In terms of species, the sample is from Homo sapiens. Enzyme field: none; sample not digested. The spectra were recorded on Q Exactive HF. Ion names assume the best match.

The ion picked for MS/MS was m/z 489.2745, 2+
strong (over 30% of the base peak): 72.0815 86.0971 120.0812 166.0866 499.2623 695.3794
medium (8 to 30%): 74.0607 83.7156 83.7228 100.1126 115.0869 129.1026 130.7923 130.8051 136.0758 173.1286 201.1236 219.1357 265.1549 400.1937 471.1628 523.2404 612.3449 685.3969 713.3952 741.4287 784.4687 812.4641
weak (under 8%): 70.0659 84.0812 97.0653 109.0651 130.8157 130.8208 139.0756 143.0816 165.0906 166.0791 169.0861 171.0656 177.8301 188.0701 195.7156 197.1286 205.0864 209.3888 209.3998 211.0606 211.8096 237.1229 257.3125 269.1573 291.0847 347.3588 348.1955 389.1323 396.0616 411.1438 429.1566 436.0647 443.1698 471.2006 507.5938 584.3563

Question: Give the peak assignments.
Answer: 166.0866 y1 +F; 265.1549 y2 +V; 400.1937 b4; 499.2623 b5 +V; 612.3449 b6 +I; 713.3952 b7 +T; 812.4641 b8 +V; 348.1955 y3-H2O; 695.3794 b7-H2O; 584.3563 a6; 685.3969 a7; 784.4687 a8; 173.1286 internal TV-CO; 201.1236 internal TV; 72.0815 imm V; 74.0607 imm T; 86.0971 imm L/I; 120.0812 imm F

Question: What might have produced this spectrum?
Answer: RAGDVITVF [99%]

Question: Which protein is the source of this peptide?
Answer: Peripheral-type benzodiazepine receptor-associated protein 1 (TSPOAP1, O95153), residues 1793 to 1801.

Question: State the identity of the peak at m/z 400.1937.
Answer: The signal at m/z 400.1937 is annotated b4: the first 4 residues (RAGD), charge 1+.

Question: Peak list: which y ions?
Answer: y1 and y2.

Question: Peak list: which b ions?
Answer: b4, b5, b6, b7 and b8.